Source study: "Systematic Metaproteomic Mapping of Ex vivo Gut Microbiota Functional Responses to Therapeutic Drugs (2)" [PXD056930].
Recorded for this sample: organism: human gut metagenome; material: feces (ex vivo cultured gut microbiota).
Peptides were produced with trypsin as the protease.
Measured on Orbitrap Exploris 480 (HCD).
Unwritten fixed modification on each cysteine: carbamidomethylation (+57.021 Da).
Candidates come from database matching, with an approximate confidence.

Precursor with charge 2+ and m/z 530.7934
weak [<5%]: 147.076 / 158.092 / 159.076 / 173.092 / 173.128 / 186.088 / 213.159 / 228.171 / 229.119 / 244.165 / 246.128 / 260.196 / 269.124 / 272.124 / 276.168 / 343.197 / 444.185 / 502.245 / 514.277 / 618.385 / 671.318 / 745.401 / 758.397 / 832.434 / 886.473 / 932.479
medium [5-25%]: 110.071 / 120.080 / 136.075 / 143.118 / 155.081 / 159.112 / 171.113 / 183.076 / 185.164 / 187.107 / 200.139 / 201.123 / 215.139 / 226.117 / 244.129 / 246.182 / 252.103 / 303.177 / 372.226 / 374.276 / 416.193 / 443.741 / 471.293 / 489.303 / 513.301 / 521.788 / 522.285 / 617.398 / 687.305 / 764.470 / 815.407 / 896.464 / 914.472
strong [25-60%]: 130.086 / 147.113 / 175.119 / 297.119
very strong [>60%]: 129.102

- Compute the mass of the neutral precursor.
  1059.572 Da, calculated as (m/z − 1.00728) × 2.

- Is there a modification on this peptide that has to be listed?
  Modified: yes (cyclisation to pyroglutamate on the N-terminus).

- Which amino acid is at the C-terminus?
  That is lysine (K).

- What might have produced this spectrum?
  [Gln->pyro-Glu]-QANFKDKVK
ID confidence: 99%

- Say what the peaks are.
  120.080 = imm F | 129.102 = y1-H2O | 130.086 = y1-NH3 | 147.113 = y1 | 155.081 = a2 | 158.092 = AN-CO internal | 183.076 = b2 | 186.088 = AN internal | 228.171 = y2-H2O | 244.129 = KD internal | 246.182 = y2 | 269.124 = a3 | 276.168 = FK internal | 297.119 = b3 | 343.197 = DKV internal | 372.226 = KDK internal | 374.276 = y3 | 416.193 = a4 | 444.185 = b4 | 471.293 = y4-H2O | 489.303 = y4 | 521.788 = prec-H2O^2 | 522.285 = prec-NH3^2 | 617.398 = y5 | 687.305 = b6 | 764.470 = y6 | 815.407 = b7 | 886.473 = a8 | 896.464 = b8-H2O | 914.472 = b8

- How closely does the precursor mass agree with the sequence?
  The error is +0.9 ppm, given a calculated m/z of 530.7929.

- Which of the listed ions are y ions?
  y1, y2, y3, y4, y5 and y6.